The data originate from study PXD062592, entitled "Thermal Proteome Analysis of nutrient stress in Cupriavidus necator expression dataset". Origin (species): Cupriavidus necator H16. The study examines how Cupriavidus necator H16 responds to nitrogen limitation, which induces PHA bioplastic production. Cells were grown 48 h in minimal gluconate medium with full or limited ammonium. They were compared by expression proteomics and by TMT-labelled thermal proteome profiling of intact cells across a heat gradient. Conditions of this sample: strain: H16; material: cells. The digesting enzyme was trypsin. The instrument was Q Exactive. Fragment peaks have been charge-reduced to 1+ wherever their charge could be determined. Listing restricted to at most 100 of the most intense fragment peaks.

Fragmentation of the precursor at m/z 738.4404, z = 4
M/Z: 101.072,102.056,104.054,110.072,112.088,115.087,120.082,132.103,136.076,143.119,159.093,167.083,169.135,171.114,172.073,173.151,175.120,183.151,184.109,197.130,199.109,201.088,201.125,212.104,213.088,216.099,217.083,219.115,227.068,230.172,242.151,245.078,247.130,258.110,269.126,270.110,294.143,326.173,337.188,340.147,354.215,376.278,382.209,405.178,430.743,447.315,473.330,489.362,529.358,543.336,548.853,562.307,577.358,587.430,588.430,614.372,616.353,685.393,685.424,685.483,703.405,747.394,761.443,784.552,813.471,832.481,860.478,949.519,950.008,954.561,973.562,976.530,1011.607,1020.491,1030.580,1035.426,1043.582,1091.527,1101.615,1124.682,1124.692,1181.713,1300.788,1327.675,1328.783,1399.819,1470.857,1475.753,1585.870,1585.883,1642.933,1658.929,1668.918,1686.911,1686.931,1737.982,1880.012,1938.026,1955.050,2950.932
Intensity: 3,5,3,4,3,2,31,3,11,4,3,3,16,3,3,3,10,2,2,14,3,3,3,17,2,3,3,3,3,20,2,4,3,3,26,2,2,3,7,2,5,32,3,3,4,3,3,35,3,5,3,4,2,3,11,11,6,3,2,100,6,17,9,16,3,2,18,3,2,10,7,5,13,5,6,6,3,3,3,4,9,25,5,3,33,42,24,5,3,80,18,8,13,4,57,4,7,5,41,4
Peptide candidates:
#1 (+229.16)-K(+229.16)YFNIGFAADTPNGLVVPVIK(+229.16)	near certain, 99%
Mods: a TMT 6/10/11-plex tag on the N-terminus, a TMT 6/10/11-plex tag on K1 and a TMT 6/10/11-plex tag on K21 | Matched intensity: 72% | Bonds covered: 16 of 20
Ions assigned: 120.082 is immonium F | 136.076 is immonium Y | 143.119 is internal IG-CO | 169.135 is internal VP-CO | 171.114 is internal IG | 172.073 is internal NG | 184.109 is internal PN-CO | 197.130 is internal VP | 199.109 is internal TP | 212.104 is internal PN | 217.083 is internal DT | 219.115 is internal FA | 230.172 is tag ion | 258.110 is internal AAD | 269.126 is internal PNG | 376.278 is y1+ | 382.209 is internal PNGL | 405.178 is internal FAAD | 489.362 is y2+ | 587.430 is b1+ | 588.430 is y3+ | 685.483 is y4+ | 784.552 is y5+ | 949.519 is b13++ | 1011.607 is b4+ | 1124.692 is b5+ | 1181.713 is b6+ | 1300.788 is a7+ | 1328.783 is b7+ | 1399.819 is b8+ | 1470.857 is b9+ | 1585.883 is b10+ | 1658.929 is a11+ | 1668.918 is b11-H2O+ | 1686.931 is b11+ | 1880.012 is b13-H2O+ | 1938.026 is b14-NH3+ | 1955.050 is b14+